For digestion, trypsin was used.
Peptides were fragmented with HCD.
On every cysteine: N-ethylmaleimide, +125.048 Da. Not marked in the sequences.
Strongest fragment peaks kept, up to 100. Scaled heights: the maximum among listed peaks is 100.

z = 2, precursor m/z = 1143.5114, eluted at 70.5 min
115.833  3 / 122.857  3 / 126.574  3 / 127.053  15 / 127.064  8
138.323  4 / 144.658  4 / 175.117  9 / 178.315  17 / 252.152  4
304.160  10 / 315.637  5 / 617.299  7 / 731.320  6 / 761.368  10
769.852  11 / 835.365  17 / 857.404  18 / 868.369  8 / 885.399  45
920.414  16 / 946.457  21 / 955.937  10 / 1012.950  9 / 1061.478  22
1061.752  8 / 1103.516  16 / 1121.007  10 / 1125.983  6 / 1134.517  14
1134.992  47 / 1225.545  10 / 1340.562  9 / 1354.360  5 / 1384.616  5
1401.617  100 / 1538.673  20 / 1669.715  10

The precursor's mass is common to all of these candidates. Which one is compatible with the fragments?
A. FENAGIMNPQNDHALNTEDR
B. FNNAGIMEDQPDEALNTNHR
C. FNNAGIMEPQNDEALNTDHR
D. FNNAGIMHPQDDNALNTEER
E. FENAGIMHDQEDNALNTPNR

FNNAGIMHPQDDNALNTEER, candidate D.

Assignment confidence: high, 99%
Assigned peaks: 175.117 y1 +R, 304.160 y2 +E, 761.368 y6, 946.457 y8 +NA, 1061.478 y9 +D, 1401.617 y12 +PQD, 1538.673 y13 +H, 769.852 y13 2+, 1669.715 y14 +M, 835.365 y14 2+, 920.414 y16 2+ +GI, 955.937 y17 2+ +A, 1012.950 y18 2+ +N, 617.299 b6, 885.399 b8 +MH, 1225.545 b11 +PQD, 1340.562 b12 +D, 731.320 b7-NH3, 868.369 b8-NH3, 857.404 a8, 1134.517 precursor-H2O 2+, 1134.992 precursor-NH3 2+